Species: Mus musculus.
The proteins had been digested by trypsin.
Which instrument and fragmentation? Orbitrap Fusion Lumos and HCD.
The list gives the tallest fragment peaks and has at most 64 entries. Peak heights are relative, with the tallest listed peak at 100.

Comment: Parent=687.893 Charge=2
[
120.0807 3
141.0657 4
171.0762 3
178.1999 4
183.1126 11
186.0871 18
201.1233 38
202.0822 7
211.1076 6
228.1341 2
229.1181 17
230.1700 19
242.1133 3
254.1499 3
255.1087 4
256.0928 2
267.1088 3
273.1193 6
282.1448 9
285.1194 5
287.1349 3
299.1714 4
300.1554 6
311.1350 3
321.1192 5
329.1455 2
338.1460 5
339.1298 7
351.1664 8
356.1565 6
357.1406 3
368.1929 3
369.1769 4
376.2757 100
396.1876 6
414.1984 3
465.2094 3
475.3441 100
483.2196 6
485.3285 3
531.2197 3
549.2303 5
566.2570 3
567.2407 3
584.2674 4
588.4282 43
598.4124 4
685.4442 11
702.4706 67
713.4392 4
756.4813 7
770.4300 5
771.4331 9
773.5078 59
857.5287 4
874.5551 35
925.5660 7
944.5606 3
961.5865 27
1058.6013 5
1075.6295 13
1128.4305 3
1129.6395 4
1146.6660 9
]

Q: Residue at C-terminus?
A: K (lysine).

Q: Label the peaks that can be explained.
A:
- y1 +K[+229.1629], 376.28
- y2 +V, 475.34
- y3 +L, 588.43
- y4 +N, 702.47
- y5 +A, 773.51
- y6 +T, 874.56
- y7 +S, 961.59
- y8 +N, 1075.63
- y9 +A, 1146.67
- b2 +EV, 229.12
- b3 +A, 300.16
- b4 +N, 414.20
- y4-NH3, 685.44
- y5-NH3, 756.48
- y6-NH3, 857.53
- y7-NH3, 944.56
- y8-NH3, 1058.60
- y9-NH3, 1129.64
- b2-H2O, 211.11
- b3-H2O, 282.14
- b4-H2O, 396.19
- b5-H2O, 483.22
- b6-H2O, 584.27
- a2, 201.12
- int AN, 186.09
- int NS, 202.08
- int NL, 228.13
- int ANS-H2O, 255.11
- int ANS, 273.12
- int TAN, 287.13
- int ANL, 299.17
- cleaved tag, 230.17

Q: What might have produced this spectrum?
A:
* EVANSTANLVK[+229.1629] (very strong)